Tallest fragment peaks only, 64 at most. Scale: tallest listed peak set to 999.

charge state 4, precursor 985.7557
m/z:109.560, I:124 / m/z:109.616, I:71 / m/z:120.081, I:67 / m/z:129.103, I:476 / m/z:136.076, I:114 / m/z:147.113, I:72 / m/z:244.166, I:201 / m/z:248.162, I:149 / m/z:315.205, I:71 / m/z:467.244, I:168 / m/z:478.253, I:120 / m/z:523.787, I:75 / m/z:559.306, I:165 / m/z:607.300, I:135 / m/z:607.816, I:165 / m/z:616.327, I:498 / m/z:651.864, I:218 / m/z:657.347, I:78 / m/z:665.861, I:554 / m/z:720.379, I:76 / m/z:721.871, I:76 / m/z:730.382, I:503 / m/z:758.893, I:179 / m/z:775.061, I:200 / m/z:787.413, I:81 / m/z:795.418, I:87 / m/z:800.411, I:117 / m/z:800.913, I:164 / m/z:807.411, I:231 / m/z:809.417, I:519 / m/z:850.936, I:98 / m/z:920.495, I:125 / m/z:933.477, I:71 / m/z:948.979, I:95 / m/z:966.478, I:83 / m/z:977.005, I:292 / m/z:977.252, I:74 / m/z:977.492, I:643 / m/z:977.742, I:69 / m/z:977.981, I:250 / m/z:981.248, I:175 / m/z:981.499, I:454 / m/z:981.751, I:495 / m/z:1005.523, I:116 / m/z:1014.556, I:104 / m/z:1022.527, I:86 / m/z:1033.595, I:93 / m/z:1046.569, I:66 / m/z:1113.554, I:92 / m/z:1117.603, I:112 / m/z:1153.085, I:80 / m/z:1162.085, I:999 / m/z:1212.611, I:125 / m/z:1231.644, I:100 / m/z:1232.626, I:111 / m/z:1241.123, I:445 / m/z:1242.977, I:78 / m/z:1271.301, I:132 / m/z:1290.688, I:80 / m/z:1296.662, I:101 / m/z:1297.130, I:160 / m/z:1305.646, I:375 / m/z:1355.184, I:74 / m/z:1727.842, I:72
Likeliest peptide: KSGFERLDIANVEGTPSEIFNDTEKELLSIETETK
Reliability: 99%
Modifications: none; Calculated monoisotopic mass: 3938.9637 Da; Precursor error: +7.6 ppm; Intensity explained: 75%; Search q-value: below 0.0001; Taxon: Methanococcus maripaludis; Precursor neutral mass: 3938.994 Da; Residues the ladder does not order: S2-D8, S17-E18, F20-N21, D22-L27, T32-E33
Annotation: 120.081 Imm-F | 129.103 y1-H2O | 147.113 y1 | 248.162 y2 | 467.244 b8 2+ | 478.253 y4 | 523.787 b9 2+ | 559.306 b10 2+ | 607.300 y5 | 607.816 b11-NH3 2+ | 616.327 b11 2+ | 657.347 b12-NH3 2+ | 665.861 b12 2+ | 720.379 y6 | 721.871 b13-NH3 2+ | 730.382 b13 2+ | 758.893 b14 2+ | 775.061 y20 3+ | 800.411 b15-H2O 2+ | 800.913 b15-NH3 2+ | 807.411 y7 | 809.417 b15 2+ | 920.495 y8 | 933.477 b8 | 948.979 y16 2+ | 981.248 parent-H2O 4+ | 981.499 parent-NH3 4+ | 981.751 parent-NH3 4+ isotope | 1005.523 y17 2+ | 1022.527 b19 2+ | 1046.569 b9 | 1113.554 y19 2+ | 1117.603 b10 | 1153.085 b21 2+ | 1162.085 y20 2+ | 1212.611 y21 2+ | 1231.644 b11 | 1241.123 y22 2+ | 1271.301 y34 3+ | 1297.130 y23-NH3 2+ | 1305.646 y23 2+ | 1355.184 y24 2+

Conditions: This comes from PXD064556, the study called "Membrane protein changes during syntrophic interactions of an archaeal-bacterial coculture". The study's record names Nitratidesulfovibrio vulgaris str. Hildenborough and Methanococcus maripaludis S2. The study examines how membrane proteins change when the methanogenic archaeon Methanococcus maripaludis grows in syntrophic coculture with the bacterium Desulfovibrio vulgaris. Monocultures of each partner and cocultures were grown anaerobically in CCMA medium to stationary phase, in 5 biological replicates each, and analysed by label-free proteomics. Sample details: treatment: monoculture; material: whole cells; medium: CCMA medium, anaerobic, 37 °C; time: stationary phase. Cleaved with trypsin. Acquisition: HCD on Orbitrap Exploris 480.